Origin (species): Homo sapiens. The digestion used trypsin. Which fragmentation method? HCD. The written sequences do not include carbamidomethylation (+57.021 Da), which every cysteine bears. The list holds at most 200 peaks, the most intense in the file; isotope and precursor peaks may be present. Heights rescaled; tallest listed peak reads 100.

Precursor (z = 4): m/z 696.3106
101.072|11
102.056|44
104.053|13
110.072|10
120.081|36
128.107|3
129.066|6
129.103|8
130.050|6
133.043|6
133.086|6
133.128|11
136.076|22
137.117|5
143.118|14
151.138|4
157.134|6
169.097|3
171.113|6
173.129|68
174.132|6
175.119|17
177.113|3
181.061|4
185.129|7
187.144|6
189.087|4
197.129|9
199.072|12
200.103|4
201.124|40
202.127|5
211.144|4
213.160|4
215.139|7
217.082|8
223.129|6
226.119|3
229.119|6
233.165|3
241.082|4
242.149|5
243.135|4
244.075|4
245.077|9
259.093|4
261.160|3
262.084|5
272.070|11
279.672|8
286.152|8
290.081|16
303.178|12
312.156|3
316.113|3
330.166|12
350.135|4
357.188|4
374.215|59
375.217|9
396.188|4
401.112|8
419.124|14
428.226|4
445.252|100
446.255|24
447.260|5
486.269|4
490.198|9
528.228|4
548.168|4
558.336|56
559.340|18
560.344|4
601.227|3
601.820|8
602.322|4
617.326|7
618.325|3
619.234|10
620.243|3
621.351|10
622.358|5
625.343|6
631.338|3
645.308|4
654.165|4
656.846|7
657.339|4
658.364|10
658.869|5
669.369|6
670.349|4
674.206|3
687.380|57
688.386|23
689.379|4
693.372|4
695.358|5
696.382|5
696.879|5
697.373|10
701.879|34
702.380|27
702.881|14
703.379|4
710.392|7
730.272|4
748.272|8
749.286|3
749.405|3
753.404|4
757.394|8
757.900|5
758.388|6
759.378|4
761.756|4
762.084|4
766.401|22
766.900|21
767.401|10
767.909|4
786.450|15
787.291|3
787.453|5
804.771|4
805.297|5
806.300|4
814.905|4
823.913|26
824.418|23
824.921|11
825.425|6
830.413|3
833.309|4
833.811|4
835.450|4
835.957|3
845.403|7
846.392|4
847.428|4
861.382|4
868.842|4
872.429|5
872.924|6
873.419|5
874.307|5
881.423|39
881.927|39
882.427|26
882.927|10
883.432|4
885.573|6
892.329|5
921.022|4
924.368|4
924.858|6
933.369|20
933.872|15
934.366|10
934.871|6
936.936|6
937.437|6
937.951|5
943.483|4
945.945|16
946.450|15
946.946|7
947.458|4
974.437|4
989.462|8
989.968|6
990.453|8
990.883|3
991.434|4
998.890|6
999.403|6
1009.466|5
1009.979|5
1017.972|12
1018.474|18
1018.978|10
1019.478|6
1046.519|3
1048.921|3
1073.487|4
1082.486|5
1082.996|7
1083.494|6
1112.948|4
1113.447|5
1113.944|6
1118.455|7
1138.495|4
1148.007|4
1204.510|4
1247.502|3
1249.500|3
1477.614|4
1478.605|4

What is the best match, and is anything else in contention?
{"TVECEEGSEDDESLREMVELAAQR": "near certain, 99%"}

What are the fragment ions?
immonium Q (101.072); immonium E (102.056); immonium M (104.053); immonium C(cam) (133.043); LA-28 internal (157.134); a2 (173.129); a2 iso1 (174.132); y1 (175.119); LA internal (185.129); SE-28 internal (189.087); SE-18 internal (199.072); AQ internal (200.103); b2 (201.124); b2 iso1 (202.127); EL-28 internal (215.139); SE internal (217.082); y4^2+ (223.129); VE internal (229.119); EE-18 internal (241.082); EL internal (243.135); ED internal (245.077); EE internal (259.093); EC-28 internal (262.084); EC-18 internal (272.070); y5^2+ (279.672); y2-17 (286.152); EC internal (290.081); y2 (303.178); b3-18 (312.156); EEG internal (316.113); b3 (330.166); y3-17 (357.188); y3 (374.215); y3 iso1 (375.217); ECE-18 internal (401.112); ECE internal (419.124); y4-17 (428.226); y4 (445.252); y4 iso1 (446.255); y4 iso2 (447.260); ESLR internal (486.269); b4 (490.198); ECEE internal (548.168); y5 (558.336); y5 iso1 (559.340); y5 iso2 (560.344); b5-18 (601.227); y10^2+ (601.820); y10^2+ iso1 (602.322); b5 (619.234); b5 iso1 (620.243); y11^2+ (658.364); y11^2+ iso1 (658.869); y6-18 (669.369); y6-17 (670.349); y6 (687.380); y6 iso1 (688.386); y12-17^2+ (693.372); y12^2+ (701.879); y12^2+ iso1 (702.380); y12^2+ iso2 (702.881); y12^2+ iso3 (703.379); b6-18 (730.272); y13-18^2+ (757.394); y13-18^2+ iso1 (757.900); y13^2+ (766.401); y13^2+ iso1 (766.900); y13^2+ iso2 (767.401); y13^2+ iso3 (767.909); y7 (786.450); b7-18 (787.291); y7 iso1 (787.453); b7 (805.297); b7 iso1 (806.300); y14-18^2+ (814.905); y14^2+ (823.913); y14^2+ iso1 (824.418); y14^2+ iso2 (824.921); y14^2+ iso3 (825.425); y22^3+ (861.382); b15^2+ (868.842); y15-18^2+ (872.429); y15-18^2+ iso1 (872.924); y15-18^2+ iso2 (873.419); y15^2+ (881.423); y15^2+ iso1 (881.927); y15^2+ iso2 (882.427); y15^2+ iso3 (882.927); b8 (892.329); b16-18^2+ (924.368); b16-17^2+ (924.858); b16^2+ (933.369); b16^2+ iso1 (933.872); b16^2+ iso2 (934.366); b16^2+ iso3 (934.871); y16-18^2+ (936.936); y16-18^2+ iso1 (937.437); y16^2+ (945.945); y16^2+ iso1 (946.450); y16^2+ iso2 (946.946); y17^2+ (989.462); y17^2+ iso1 (989.968); b17^2+ (998.890); y18-17^2+ (1009.466); y18^2+ (1017.972); y18^2+ iso1 (1018.474); y18^2+ iso2 (1018.978); y18^2+ iso3 (1019.478); y9 (1046.519); y19-18^2+ (1073.487); y19^2+ (1082.486); y19^2+ iso1 (1082.996); y19^2+ iso2 (1083.494); b19^2+ (1112.948); b19^2+ iso1 (1113.447); b19^2+ iso2 (1113.944); y20-17^2+ (1138.495)

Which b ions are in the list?
b2, b3, b4, b5, b7, b8, b15, b16, b17 and b19.